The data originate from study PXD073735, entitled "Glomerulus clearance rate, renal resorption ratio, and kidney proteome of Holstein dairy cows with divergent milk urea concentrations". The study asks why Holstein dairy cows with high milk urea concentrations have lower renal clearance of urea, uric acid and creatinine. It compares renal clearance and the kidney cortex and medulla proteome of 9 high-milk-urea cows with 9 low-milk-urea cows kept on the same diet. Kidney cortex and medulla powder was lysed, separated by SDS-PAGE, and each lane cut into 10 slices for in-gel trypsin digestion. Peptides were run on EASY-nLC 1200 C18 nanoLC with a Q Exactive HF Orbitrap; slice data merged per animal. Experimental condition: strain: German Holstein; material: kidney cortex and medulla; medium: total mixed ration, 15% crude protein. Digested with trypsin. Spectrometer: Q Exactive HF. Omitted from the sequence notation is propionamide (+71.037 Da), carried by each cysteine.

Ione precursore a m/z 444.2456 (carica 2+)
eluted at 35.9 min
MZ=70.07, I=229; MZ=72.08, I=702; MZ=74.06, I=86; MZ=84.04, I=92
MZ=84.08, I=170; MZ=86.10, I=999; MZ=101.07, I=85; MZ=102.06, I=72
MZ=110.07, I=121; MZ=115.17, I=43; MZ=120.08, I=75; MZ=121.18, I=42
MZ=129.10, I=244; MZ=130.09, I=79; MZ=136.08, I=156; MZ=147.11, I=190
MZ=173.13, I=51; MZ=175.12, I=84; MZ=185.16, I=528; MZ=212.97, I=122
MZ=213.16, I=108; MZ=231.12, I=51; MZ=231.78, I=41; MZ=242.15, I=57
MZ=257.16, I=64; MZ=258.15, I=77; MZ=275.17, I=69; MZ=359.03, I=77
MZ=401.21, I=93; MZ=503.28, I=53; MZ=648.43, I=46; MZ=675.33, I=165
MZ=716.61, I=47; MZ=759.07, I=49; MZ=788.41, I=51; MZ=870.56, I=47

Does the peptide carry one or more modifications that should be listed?
None to report.

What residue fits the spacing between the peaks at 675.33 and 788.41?
Difference 113.08, in line with leucine or isoleucine (L/I) (residue mass 113.08).

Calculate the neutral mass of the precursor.
The neutral mass is 886.477 Da, from (m/z − 1.00728) × 2.

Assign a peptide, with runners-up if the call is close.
{"VLGDLDQK": "confident, 99%"}

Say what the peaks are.
ion	m/z
y1 +K	147.11
y2 +Q	275.17
y4 +LD	503.28
y6 +GD	675.33
y7 +L	788.41
b2 +VL	213.16
y1-H2O	129.10
y1-NH3	130.09
y2-H2O	257.16
y2-NH3	258.15
a2	185.16
imm V	72.08
imm Q-NH3	84.04
imm K-NH3	84.08
imm L/I	86.10
imm Q	101.07

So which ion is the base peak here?
m/z 86.10 corresponds to imm L/I, i.e. the immonium ion of leucine or isoleucine.

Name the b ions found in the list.
b2.